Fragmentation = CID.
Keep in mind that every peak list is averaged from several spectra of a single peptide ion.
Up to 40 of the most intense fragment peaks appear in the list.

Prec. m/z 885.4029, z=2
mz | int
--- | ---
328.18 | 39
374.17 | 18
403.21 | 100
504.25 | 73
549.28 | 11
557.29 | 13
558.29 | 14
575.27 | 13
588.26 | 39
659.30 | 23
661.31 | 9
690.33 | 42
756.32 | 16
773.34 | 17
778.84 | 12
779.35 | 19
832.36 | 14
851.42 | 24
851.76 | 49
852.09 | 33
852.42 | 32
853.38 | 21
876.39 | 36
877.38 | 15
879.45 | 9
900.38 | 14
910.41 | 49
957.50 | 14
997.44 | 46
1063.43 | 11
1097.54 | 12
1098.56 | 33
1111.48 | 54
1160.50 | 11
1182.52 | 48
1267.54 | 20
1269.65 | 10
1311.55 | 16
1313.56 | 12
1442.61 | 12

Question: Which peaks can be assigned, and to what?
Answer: 328.18 = b3; 374.17 = LME internal; 403.21 = y3; 504.25 = y4; 588.26 = b5; 659.30 = b6; 690.33 = y5; 756.32 = b7-NH3; 773.34 = b7; 853.38 = y6; 876.39 = p-H2O 2+; 900.38 = b9-NH3; 910.41 = y7; 997.44 = y8; 1063.43 = b10-NH3; 1111.48 = y9; 1182.52 = y10; 1311.55 = y11; 1442.61 = y12

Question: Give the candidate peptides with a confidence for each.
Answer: VDLMEANSGYWTPMR [0.99]

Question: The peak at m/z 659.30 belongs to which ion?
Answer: m/z: 659.30 | Ion: b6 | Description: the first 6 residues (VDLMEA), charge 1+

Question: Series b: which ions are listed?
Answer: b3, b5, b6 and b7.

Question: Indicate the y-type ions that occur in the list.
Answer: y3, y4, y5, y6, y7, y8, y9, y10, y11 and y12.